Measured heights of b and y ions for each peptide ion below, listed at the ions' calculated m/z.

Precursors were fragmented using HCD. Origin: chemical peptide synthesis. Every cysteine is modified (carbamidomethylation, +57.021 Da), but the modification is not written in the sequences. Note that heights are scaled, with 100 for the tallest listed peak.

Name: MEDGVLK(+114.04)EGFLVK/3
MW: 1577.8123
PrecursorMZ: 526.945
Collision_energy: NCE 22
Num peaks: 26
147.113 22 y1
246.181 9 y2
261.090 36 b2
359.265 6 y3
376.117 7 b3
433.139 5 b4
444.218 11 b7++
467.771 49 y7++
506.334 5 y4
508.740 7 b8++
524.313 49 y8++
532.207 29 b5
537.250 2 b9++
563.355 41 y5
573.848 4 y9++
602.358 13 y10++
610.784 1 b10++
645.291 22 b6
659.872 100 y11++
692.398 65 y6
716.861 5 b12++
724.393 92 y12++
887.429 3 b7
934.536 13 y7
1047.620 5 y8
1333.646 1 b11

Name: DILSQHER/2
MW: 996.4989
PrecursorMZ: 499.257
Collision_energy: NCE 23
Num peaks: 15
175.119 6 y1
229.118 52 b2
304.162 8 y2
328.659 11 y5++
342.202 15 b3
385.201 100 y6++
429.234 4 b4
441.220 13 y3
441.743 21 y7++
557.293 1 b5
569.279 13 y4
656.311 64 y5
694.352 3 b6
769.395 50 y6
823.394 4 b7

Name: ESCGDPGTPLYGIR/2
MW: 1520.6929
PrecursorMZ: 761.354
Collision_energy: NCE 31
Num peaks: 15
175.119 3 y1
345.224 6 y3
377.113 2 b3
487.277 6 y9++
508.288 5 y4
549.161 4 b5
621.372 1 y5
718.425 36 y6
804.283 4 b8
819.472 5 y7
876.494 8 y8
973.547 100 y9
1088.573 4 y10
1145.595 8 y11
1305.626 2 y12

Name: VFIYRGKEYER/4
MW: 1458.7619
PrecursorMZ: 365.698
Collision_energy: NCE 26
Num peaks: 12
175.119 4 y1
247.144 1 b2
304.162 2 y2
367.521 3 y8+++
405.216 27 y9+++
454.238 37 y10+++
467.225 7 y3
469.246 3 y7++
550.778 100 y8++
596.267 5 y4
607.320 33 y9++
781.384 1 y6

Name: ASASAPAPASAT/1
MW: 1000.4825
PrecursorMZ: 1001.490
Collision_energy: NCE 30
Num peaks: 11
159.076 3 b2
278.135 4 y3
317.146 4 b4
388.183 6 b5
446.225 100 y5
485.235 6 b6
517.262 4 y6
556.273 7 b7
614.314 61 y7
685.352 7 y8
811.394 3 b10

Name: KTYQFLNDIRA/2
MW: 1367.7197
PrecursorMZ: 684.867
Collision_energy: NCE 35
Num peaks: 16
230.150 9 b2
246.156 7 y2
359.240 100 y3
393.213 2 b3
474.267 4 y4
521.272 2 b4
588.310 10 y5
640.343 3 b10++
668.340 2 b5
701.394 15 y6
781.424 1 b6
848.462 23 y7
976.521 12 y8
1010.494 6 b8
1139.584 18 y9
1240.632 9 y10

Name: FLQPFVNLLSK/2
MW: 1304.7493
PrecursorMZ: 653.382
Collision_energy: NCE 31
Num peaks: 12
147.113 15 y1
234.145 7 y2
261.160 32 b2
347.229 4 y3
389.218 14 b3
459.276 7 y8++
460.313 3 y4
574.356 11 y5
673.424 9 y6
820.493 8 y7
917.545 100 y8
1045.604 8 y9

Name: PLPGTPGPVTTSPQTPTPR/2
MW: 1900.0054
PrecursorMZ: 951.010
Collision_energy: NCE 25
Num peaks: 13
211.144 2 b2
466.266 8 b5
470.272 2 y4
718.381 21 y14++
768.904 2 y15++
796.431 2 y7
845.942 100 y17++
902.484 4 y18++
984.511 1 y9
1085.559 2 y10
1281.680 2 y12
1435.754 23 y14
1690.876 2 y17

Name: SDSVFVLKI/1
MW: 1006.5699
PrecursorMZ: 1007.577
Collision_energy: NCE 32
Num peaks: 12
203.066 9 b2
260.197 57 y2
290.098 33 b3
373.281 35 y3
389.167 62 b4
472.349 21 y4
536.235 100 b5
619.418 22 y5
635.304 59 b6
748.388 16 b7
805.518 12 y7
876.483 3 b8

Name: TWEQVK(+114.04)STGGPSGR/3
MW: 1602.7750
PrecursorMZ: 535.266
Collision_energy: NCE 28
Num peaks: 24
175.119 4 y1
208.616 9 y4++
232.140 4 y2
237.127 3 y5++
288.134 63 b2
316.162 4 y7++
319.172 5 y3
359.678 3 y8++
416.225 25 y4
417.177 13 b3
443.725 3 b6++
473.247 26 y5
480.746 31 y9++
530.268 100 y6
545.235 12 b4
594.310 10 y11++
631.316 43 y7
644.304 19 b5
658.831 39 y12++
718.348 78 y8
751.871 6 y13++
886.442 5 b6
960.486 18 y9
1059.554 7 y10

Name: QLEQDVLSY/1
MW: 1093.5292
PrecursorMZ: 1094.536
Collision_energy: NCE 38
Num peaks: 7
182.081 9 y1
242.150 87 b2
269.113 16 y2
371.193 100 b3
499.251 9 b4
614.278 19 b5
713.346 3 b6

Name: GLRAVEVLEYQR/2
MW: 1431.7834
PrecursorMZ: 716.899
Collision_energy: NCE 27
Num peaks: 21
171.113 4 b2
175.119 47 y1
303.178 4 y2
327.214 30 b3
398.251 4 b4
419.761 3 b8++
466.241 68 y3
484.282 8 b9++
497.319 9 b5
595.283 9 y4
626.362 33 b6
631.846 21 y10++
725.430 21 b7
807.436 45 y6
838.515 23 b8
936.479 33 y7
967.557 100 b9
1035.547 24 y8
1106.584 54 y9
1130.620 21 b10
1258.679 31 b11

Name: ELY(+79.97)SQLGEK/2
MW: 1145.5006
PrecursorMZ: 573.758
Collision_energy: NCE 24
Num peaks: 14
147.113 24 y1
243.134 7 b2
276.155 8 y2
333.177 100 y3
446.261 37 y4
452.694 17 y7++
486.164 3 b3
509.236 15 y8++
574.320 12 y5
661.352 49 y6
871.360 1 b7
904.381 59 y7
1000.402 1 b8
1017.465 10 y8

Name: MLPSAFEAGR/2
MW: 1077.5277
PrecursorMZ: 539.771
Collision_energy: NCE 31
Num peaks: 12
175.119 1 y1
232.140 1 y2
245.132 10 b2
303.178 7 y3
417.709 100 y8++
432.220 8 y4
474.251 2 y9++
579.289 17 y5
650.326 27 y6
737.358 41 y7
834.410 73 y8
947.495 2 y9